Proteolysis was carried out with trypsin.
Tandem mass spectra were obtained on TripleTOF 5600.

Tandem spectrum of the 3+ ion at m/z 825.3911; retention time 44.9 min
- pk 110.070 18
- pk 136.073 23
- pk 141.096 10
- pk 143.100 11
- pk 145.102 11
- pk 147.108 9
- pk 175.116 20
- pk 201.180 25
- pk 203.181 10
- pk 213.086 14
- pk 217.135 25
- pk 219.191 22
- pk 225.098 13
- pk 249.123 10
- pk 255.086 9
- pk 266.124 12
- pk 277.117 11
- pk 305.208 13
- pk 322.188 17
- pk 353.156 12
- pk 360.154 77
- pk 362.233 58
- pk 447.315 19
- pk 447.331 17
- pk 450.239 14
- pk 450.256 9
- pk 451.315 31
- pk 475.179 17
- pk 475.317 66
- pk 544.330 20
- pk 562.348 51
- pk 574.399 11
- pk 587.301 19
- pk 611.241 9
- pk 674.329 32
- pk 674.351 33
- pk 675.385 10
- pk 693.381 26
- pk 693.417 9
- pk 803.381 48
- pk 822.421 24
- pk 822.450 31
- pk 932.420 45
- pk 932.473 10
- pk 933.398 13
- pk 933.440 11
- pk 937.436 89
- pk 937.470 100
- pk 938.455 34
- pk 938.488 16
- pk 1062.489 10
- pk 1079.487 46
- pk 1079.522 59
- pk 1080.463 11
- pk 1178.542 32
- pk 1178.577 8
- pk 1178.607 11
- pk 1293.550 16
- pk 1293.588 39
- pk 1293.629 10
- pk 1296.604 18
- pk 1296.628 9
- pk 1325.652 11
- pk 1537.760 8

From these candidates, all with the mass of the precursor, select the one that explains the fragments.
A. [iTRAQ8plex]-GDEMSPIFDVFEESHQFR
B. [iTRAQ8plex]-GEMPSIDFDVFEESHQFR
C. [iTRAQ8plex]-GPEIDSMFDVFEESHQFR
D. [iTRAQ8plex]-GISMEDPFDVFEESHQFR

D
Matched fragment ions of the b and y series: 12 for A, 12 for B, 12 for C and 17 for D.

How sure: 99%
Peaks accounted for:
imm(H) 110.070
y1+ 175.116
int(DP) 213.086
int(SH) 225.098
int(FE-CO) 249.123
int(HQ) 266.124
int(FE) 277.117
y2+ 322.188
int(SHQ) 353.156
int(DPF) 360.154
b1+ 362.233
a2+ 447.315
y3+ 450.239
int(DPFD) 475.179
b2+ 475.317
b3-H2O+ 544.330
b3+ 562.348
y4+ 587.301
y5+ 674.329
b4-H2O+ 675.385
b4+ 693.381
y6+ 803.381
b5+ 822.421
y7+ 932.420
b6+ 937.470
y8+ 1079.487
y9+ 1178.542
y10+ 1293.588
b9+ 1296.604